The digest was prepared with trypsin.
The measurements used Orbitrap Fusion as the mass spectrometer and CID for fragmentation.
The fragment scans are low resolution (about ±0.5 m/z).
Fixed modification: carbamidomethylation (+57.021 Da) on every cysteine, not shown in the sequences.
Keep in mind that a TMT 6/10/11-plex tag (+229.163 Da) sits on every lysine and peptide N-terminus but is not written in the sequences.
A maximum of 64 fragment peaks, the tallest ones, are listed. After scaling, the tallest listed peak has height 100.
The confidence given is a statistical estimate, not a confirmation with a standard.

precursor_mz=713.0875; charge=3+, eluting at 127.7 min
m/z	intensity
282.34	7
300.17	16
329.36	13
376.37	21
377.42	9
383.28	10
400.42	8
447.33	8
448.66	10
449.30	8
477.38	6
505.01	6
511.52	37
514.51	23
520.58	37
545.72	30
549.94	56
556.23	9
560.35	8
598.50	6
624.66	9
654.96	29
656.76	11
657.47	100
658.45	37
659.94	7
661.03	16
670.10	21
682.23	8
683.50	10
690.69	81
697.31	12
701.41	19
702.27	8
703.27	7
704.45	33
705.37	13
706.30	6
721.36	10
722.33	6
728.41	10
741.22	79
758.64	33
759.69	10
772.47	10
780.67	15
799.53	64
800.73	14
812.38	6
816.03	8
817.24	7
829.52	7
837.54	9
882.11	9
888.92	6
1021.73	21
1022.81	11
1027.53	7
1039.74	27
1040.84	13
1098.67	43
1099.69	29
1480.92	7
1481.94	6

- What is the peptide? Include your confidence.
  DALGAAAPMAPLATPIAK
Confidence in the match: secure, 99%

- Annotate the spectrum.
  329.36,y4++ or b5++
376.37,y1
400.42,b7++
447.33,y2
514.51,b9++
520.58,y8++
549.94,b10++
556.23,y9++
560.35,y3
598.50,b11++
654.96,b12++
657.47,b5 or y4
661.03,y11-H2O++
670.10,y11++
690.69,b13++
728.41,b6
741.22,y13++ or b14++
758.64,y5
759.69,y5 isotope
780.67,b15-H2O++
799.53,b7
800.73,b7 isotope
829.52,y6
1021.73,y8-H2O
1022.81,y8-H2O isotope
1027.53,b9
1039.74,y8
1040.84,y8 isotope
1098.67,b10
1099.69,b10 isotope

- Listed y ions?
  y1, y2, y3, y5, y6, y8, y9 and y11.

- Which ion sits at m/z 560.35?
  The peak at m/z 560.35 is assigned to y3, which represents the last 3 residues (IAK), charge 1+.

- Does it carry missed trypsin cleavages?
  No missed cleavages.